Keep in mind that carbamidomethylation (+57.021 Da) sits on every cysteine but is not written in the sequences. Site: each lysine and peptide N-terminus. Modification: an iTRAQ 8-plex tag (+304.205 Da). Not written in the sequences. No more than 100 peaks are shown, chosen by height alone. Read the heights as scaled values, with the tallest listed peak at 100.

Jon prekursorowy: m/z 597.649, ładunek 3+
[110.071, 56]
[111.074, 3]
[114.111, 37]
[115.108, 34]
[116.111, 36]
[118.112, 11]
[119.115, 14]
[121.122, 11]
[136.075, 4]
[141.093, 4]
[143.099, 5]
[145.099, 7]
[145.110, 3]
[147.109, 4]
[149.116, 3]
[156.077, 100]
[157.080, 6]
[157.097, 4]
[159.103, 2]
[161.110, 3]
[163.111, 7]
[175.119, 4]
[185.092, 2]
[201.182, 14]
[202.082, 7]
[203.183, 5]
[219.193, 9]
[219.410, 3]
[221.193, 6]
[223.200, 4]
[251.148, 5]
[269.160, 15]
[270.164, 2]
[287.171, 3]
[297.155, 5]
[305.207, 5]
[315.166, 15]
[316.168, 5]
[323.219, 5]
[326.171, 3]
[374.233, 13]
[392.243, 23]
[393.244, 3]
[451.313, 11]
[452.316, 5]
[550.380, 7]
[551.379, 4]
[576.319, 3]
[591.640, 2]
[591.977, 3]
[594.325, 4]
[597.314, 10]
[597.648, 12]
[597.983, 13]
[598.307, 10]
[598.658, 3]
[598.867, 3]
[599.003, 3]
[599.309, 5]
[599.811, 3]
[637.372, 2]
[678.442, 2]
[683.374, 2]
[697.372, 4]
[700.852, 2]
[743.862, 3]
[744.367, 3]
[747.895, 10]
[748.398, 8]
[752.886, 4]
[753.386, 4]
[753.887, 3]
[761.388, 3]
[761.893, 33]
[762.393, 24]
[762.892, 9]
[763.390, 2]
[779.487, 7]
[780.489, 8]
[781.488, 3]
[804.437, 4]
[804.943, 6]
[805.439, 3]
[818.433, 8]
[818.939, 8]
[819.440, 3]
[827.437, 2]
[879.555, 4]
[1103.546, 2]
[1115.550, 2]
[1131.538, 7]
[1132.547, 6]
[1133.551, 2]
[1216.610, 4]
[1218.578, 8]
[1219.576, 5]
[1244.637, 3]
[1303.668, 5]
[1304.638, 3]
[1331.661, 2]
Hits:
  SPSTSNYRPVELH [99%]
Modifications: only the fixed ones; Theoretical neutral mass: 1789.9266 Da; Explained intensity: 61%; Bond coverage: 6 of 12; Taxon: Penaeus vannamei; Order taken from the database: P2-S3, T4-R8, P9-V10
Marked peaks:
mz,ion
156.077,y1
269.160,y2
594.325,y5
392.243,b1
576.319,b3
697.372,b10^2
761.893,b11^2
818.433,b12^2
251.148,y2-H2O
752.886,b11-H2O^2
753.386,b11-NH3^2
591.640,p-H2O^3
597.648,p^3
157.097,PS-CO internal
185.092,PS internal
202.082,SN internal
326.171,PVE internal
110.071,imm H
136.075,imm Y
114.111,reporter
115.108,reporter
116.111,reporter
118.112,reporter
119.115,reporter
121.122,reporter
111.074,imm H 13C
157.080,y1 13C
270.164,y2 13C
393.244,b1 13C
591.977,p-H2O^3 13C
597.983,p^3 13C
753.887,b11-NH3^2 13C
762.393,b11^2 13C
762.892,b11^2 13C2
763.390,b11^2 13C3
818.939,b12^2 13C
819.440,b12^2 13C2

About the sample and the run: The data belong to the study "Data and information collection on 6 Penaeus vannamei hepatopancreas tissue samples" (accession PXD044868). The material is from Penaeus vannamei. Conditions of this sample: material: hepatopancreas; treatment: white spot syndrome virus infection; time: 12 h post infection. The enzyme used for digestion was trypsin. Spectra from Q Exactive HF.